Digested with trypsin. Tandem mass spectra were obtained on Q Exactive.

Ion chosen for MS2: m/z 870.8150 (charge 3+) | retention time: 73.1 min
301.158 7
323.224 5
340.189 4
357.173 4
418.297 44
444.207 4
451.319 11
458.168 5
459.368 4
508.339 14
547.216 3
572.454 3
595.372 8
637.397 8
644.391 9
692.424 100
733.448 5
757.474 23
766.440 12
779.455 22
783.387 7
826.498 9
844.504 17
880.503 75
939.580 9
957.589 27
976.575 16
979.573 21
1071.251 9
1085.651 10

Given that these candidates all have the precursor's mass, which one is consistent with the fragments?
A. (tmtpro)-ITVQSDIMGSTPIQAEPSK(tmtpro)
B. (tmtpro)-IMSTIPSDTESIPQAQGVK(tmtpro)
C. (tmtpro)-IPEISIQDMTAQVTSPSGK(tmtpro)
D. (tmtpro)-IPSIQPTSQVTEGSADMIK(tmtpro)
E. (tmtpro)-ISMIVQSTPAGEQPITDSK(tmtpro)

Choice C, (tmtpro)-IPEISIQDMTAQVTSPSGK(tmtpro). Count the b and y ions that match: 2 for A, 2 for B, 13 for C, 2 for D and 3 for E.

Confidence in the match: firm
Fragment matches: [(357.17, "int IQD"), (418.30, "b1"), (444.21, "int SIQD"), (451.32, "y1"), (508.34, "y2"), (595.37, "y3"), (644.39, "b3"), (692.42, "y4"), (757.47, "b4"), (779.46, "y5"), (826.50, "b5-18"), (844.50, "b5"), (880.50, "y6"), (939.58, "b6-18"), (957.59, "b6"), (979.57, "y7"), (1085.65, "b7")]